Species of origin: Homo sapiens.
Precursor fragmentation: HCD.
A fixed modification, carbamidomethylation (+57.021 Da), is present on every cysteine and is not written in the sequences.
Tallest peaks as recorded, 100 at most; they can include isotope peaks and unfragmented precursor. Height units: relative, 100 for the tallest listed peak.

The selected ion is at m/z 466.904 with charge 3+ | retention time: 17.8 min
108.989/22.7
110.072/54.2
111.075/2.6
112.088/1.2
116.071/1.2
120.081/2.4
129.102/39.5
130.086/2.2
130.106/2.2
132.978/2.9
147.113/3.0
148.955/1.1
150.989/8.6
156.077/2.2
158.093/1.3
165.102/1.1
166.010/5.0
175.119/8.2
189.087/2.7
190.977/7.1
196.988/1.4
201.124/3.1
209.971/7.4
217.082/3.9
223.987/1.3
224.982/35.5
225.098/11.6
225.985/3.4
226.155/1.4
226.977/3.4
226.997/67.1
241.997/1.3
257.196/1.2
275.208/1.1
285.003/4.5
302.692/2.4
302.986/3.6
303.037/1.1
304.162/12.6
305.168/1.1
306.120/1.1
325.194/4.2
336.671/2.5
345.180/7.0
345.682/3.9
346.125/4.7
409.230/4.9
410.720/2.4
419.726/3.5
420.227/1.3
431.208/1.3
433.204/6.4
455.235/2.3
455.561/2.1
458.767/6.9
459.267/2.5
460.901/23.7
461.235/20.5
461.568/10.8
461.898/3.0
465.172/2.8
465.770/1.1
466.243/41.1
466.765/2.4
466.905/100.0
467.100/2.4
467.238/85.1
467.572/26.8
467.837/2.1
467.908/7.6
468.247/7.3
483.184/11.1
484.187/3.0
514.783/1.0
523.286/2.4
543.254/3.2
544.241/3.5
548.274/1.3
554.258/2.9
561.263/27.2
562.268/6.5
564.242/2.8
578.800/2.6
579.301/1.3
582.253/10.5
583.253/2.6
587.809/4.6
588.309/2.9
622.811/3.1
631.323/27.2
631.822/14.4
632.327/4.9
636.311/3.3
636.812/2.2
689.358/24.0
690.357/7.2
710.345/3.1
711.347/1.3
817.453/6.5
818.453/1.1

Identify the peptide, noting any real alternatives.
HSEEVKKQEER (firm, 99%)

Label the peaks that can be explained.
110.072: imm. H
111.075: imm. H 13C
112.088: imm. R-17
158.093: y1-17
175.119: y1
189.087: internal-SE-28
217.082: internal-SE
225.098: b2
257.196: internal-KK
304.162: y2
305.168: y2 13C
336.671: y5-17^2
345.180: y5^2
345.682: y5^2 13C
346.125: internal-SEE
409.230: y6^2
410.720: b7-18^2
419.726: b7^2
420.227: b7^2 13C
433.204: y3
458.767: y7^2
459.267: y7^2 13C
460.901: precursor-18^3
461.235: precursor-18^3 13C
461.568: precursor-18^3 13C2
465.172: b4-18
466.905: precursor^3
467.238: precursor^3 13C
467.572: precursor^3 13C2
467.908: precursor^3 13C3
483.184: b4
484.187: b4 13C
523.286: y8^2
543.254: y4-18
544.241: y4-17
548.274: b9^2
554.258: a5
561.263: y4
562.268: y4 13C
564.242: b5-18
578.800: y9-18^2
579.301: y9-18^2 13C
582.253: b5
583.253: b5 13C
587.809: y9^2
588.309: y9^2 13C
622.811: y10-17^2
631.323: y10^2
631.822: y10^2 13C
632.327: y10^2 13C2
689.358: y5
690.357: y5 13C
710.345: b6
711.347: b6 13C
817.453: y6
818.453: y6 13C

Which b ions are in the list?
b2, b4, b5, b6, b7 and b9.